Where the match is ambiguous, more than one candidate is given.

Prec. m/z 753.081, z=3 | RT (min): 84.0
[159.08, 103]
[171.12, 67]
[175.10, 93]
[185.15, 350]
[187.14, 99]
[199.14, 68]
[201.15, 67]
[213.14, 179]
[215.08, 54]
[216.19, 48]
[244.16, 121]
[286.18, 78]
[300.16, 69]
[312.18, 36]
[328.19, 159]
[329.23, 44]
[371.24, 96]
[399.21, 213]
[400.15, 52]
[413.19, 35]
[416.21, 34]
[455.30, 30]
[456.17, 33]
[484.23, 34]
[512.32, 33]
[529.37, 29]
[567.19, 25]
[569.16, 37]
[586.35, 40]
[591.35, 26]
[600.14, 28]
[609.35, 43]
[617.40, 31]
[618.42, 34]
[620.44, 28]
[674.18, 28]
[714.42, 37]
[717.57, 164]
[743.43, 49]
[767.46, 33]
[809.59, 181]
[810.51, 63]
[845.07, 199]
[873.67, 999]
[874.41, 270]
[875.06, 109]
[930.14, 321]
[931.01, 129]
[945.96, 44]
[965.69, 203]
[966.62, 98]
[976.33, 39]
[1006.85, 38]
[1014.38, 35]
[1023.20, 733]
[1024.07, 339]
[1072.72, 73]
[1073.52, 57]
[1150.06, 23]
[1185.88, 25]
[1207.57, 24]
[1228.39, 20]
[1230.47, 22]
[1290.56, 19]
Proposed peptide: IVDAIGAIAGSSLEQTTWLRR, fairly high
Molecular formula: C99H165N29O31; Monoisotopic mass: 2256.2226 Da; Bond coverage: 8 of 20; From protein: Protein DOP1A (DOP1A, Q5JWR5); Residues: 1974-1994; Observed mass: 2256.221 Da
Fragment assignments:
159.08	imm(W)
175.10	y_1
185.15	a_2
213.14	b_2
300.16	a_3
328.19	b_3
371.24	a_4
399.21	b_4
400.15	b_4 iso1
512.32	b_5
569.16	b_6
714.42	y_5-NH3
717.57	y_12++
809.59	y_14++
845.07	y_15++
873.67	y_16++
930.14	y_17++
965.69	y_18++
1023.20	y_19++

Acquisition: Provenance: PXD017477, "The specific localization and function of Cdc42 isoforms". The sample analysed here came from Homo sapiens. GFP-Trap pull-down from transfected HEK cell lysates, on-bead trypsin/LysC digestion, C18 StageTip desalting; nanoLC C18 50 cm, 100 min gradient, Orbitrap Fusion with HCD and ion-trap MS/MS; Sequest HT/Proteome Discoverer search results (.msf). Sample conditions: strain: HEK; material: cell lysate; extract: GFP-Trap immunoprecipitation, on-bead trypsin/LysC digest; time: 2 days after transfection. The digesting enzyme was trypsin. Setup: Orbitrap Fusion, HCD. Expect fragment mass errors of up to 0.5 m/z.